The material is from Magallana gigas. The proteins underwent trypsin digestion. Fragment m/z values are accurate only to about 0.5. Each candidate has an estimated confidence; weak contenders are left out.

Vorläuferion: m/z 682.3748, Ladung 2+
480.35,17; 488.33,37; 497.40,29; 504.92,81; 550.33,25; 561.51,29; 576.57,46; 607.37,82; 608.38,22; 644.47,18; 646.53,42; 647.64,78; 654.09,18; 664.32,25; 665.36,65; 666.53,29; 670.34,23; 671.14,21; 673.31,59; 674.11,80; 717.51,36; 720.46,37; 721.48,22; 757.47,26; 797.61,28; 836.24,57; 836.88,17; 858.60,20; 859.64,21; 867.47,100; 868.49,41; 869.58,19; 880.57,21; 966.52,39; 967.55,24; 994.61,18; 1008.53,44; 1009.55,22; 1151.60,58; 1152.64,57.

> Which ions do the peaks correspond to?
550.33: y5
607.37: y6
720.46: y7
867.47: y8
966.52: y9
1151.60: y11
576.57: y11 2+
497.40: b5
644.47: b6
757.47: b7
480.35: b5-NH3
673.31: precursor-H2O 2+
608.38: y6 M+1
721.48: y7 M+1
868.49: y8 M+1
967.55: y9 M+1

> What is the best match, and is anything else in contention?
LVGQVFLGGSVC(cam)K (confidence 99%)

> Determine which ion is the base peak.
That peak, m/z 867.47, is y8: the last 8 residues (FLGGSVCK), charge 1+.

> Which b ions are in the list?
b5, b6 and b7.

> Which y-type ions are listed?
y5, y6, y7, y8, y9 and y11.

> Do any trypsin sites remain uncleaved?
The peptide contains none.